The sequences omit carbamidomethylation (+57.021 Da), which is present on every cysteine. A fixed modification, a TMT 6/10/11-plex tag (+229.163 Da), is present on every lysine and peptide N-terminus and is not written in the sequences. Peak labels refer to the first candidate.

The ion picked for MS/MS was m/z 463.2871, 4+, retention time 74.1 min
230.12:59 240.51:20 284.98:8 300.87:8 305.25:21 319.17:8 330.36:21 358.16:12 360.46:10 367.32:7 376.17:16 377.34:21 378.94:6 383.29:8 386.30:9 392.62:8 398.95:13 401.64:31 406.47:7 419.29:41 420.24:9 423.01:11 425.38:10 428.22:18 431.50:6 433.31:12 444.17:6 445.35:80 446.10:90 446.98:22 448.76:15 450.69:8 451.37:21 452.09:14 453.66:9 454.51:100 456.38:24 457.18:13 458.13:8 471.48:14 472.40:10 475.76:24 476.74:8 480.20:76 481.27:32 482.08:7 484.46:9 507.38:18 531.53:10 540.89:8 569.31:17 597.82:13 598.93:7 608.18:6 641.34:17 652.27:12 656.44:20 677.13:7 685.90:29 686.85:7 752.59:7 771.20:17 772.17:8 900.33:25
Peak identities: 383.29 = y3; 419.29 = y5^2; 428.22 = a2 or y9^3; 450.69 = b6^2; 456.38 = b2; 475.76 = y6^2; 480.20 = y4; 481.27 = y4 isotope; 507.38 = b7^2; 569.31 = b3; 597.82 = y8^2; 641.34 = y9^2; 656.44 = b4; 685.90 = b8^2; 900.33 = b6
Shortlist: {"LILSDELKPAHR": "99%"}
Calculated monoisotopic mass: 1849.1191 Da
Error: +0.1 ppm
Matched intensity: 30%
Cleavages seen: 7 of 11
Measured neutral mass: 1849.119 Da
Stretches of unproven order: L1-I2, D5-E6, A10-R12

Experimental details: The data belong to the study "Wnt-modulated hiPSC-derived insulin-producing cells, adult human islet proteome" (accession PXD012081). The sample material stems from Homo sapiens. Sample details: run type: fraction series; material: hiPSC-derived pancreatic endocrine cells and adult pancreatic islets (mixed in TMT pool); extract: basic pH reversed-phase peptide fraction. Peptides were generated by digestion with trypsin. For these measurements the instrument was Orbitrap Fusion and fragmentation was done by CID. Expect fragment mass errors of up to 0.5 m/z.